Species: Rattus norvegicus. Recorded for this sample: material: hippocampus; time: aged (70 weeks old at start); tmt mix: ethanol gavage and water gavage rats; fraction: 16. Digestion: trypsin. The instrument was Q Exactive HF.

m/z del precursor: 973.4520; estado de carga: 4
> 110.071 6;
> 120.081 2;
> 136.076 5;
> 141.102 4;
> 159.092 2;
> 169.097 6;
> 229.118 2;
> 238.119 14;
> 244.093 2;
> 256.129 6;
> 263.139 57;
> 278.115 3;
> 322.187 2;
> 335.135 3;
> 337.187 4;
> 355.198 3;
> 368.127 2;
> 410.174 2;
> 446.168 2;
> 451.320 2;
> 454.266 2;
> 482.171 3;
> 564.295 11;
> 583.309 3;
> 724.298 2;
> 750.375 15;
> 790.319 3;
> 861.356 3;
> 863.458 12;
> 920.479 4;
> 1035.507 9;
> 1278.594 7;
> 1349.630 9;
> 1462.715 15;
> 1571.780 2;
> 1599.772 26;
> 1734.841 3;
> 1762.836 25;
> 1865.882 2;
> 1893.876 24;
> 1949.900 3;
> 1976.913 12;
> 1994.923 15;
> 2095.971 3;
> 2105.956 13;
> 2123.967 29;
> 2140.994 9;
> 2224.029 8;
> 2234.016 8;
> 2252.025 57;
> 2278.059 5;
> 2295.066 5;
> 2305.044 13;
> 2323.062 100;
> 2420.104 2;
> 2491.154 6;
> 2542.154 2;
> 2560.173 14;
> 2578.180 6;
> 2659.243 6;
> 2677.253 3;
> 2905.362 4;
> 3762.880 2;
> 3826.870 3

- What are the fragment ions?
  y2 +PF	263.139
y3 +M[+15.9949]	410.174
y22	2542.154
b3 +[+304.2071]-GSD	564.295
b4 +W	750.375
b5 +L	863.458
b6 +G	920.479
b7 +D	1035.507
b9 +QD	1278.594
b10 +A	1349.630
b11 +I	1462.715
b12 +H	1599.772
b13 +Y	1762.836
b14 +M	1893.876
b15 +T	1994.923
b16 +E	2123.967
b17 +Q	2252.025
b18 +A	2323.062
b19 +P	2420.104
b20 +A	2491.154
b21 +S	2578.180
b22 +V	2677.253
b24 +VE	2905.362
b15-H2O	1976.913
b16-H2O	2105.956
b17-H2O	2234.016
b18-H2O	2305.044
b21-H2O	2560.173
b22-H2O	2659.243
a12	1571.780
a13	1734.841
a14	1865.882
a16	2095.971
a17	2224.029
a18	2295.066
internal AP-CO	141.102
internal AP	169.097
internal VE	229.118
internal PAS-H2O	238.119
internal DQ	244.093
internal PAS	256.129
internal NY	278.115
internal AIH	322.187
internal NYG	335.135
internal PASV	355.198
internal YGM[+15.9949]	368.127
internal PASVV	454.266
internal NYGM[+15.9949]	482.171
internal PASVVE	583.309
immonium H	110.071
immonium F	120.081
immonium Y	136.076
immonium W	159.092

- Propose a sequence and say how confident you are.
  1) [+304.2071]-GSDWLGDQDAIHYMTEQAPASVVELENYGM[+15.9949]PF (prob. 99%)

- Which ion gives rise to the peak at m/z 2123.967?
  The peak at m/z 2123.967 belongs to b16, i.e. the first 16 residues (GSDWLGDQDAIHYMTE), charge 1+.

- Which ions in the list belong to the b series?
  b3, b4, b5, b6, b7, b9, b10, b11, b12, b13, b14, b15, b16, b17, b18, b19, b20, b21, b22 and b24.

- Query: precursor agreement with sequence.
  Expected m/z 973.4517; deviation +0.3 ppm.

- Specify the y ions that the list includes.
  y2, y3 and y22.